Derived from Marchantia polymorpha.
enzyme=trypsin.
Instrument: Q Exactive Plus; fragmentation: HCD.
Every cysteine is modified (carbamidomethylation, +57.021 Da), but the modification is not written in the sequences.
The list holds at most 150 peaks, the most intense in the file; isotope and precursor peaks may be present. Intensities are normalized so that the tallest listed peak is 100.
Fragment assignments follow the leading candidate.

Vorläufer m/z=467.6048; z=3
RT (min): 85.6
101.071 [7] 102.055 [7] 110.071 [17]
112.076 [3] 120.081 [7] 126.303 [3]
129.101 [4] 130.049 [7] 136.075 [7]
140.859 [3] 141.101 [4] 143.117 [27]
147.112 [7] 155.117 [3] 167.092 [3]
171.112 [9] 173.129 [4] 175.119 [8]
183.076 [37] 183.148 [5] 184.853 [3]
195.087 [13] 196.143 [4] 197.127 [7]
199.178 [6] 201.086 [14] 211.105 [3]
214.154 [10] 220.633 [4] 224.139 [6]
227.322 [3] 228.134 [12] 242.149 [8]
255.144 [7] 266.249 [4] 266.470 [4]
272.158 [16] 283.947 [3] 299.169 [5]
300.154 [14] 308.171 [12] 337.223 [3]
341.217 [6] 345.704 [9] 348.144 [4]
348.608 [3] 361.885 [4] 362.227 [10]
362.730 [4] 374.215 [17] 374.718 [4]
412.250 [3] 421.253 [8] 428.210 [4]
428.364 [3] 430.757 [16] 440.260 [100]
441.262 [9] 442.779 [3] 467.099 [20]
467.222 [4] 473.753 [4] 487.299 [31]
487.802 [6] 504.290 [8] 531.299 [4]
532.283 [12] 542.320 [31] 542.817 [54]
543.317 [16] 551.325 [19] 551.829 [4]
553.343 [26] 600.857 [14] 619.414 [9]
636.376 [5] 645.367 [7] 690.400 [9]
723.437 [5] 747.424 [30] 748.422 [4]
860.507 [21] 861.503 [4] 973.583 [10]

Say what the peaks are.
y1 = 175.119, y4 = 440.260, y4^2 = 220.633, y5 = 553.343, y6 = 690.400, y6^2 = 345.704, y7 = 747.424, y7^2 = 374.215, y8 = 860.507, y8^2 = 430.757, y9 = 973.583, y9^2 = 487.299, y10^2 = 551.325, y11^2 = 600.857, y12^2 = 636.376, b1 = 130.049, b2 = 201.086, b3 = 300.154, b4 = 428.210, y2-NH3 = 255.144, y10-NH3^2 = 542.817, b2-H2O = 183.076, a1 = 102.055, a3 = 272.158, int(AV-CO) = 143.117, int(GH-CO) = 167.092, int(AV) = 171.112, int(GH) = 195.087, int(QL-CO) = 214.154, int(VQ) = 228.134, int(QL) = 242.149, int(AVQ) = 299.169, int(LGH) = 308.171, int(VQL) = 341.217, int(AVQL) = 412.250, int(LLGH) = 421.253, Q immonium = 101.071, H immonium = 110.071, y7^2+i = 374.718, y4+i = 441.262, y9^2+i = 487.802, y10-NH3^2+i = 543.317, y10^2+i = 551.829, y7+i = 748.422, y8+i = 861.503

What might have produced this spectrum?
(ac)-SAVQLLGHLPAPR
Posterior probability: 0.99

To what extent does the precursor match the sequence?
Theoretical m/z = 467.6051, thus error = -0.7 ppm.

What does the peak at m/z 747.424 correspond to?
Ion: y7. m/z: 747.424. Corresponds to the last 7 residues (GHLPAPR), charge 1+.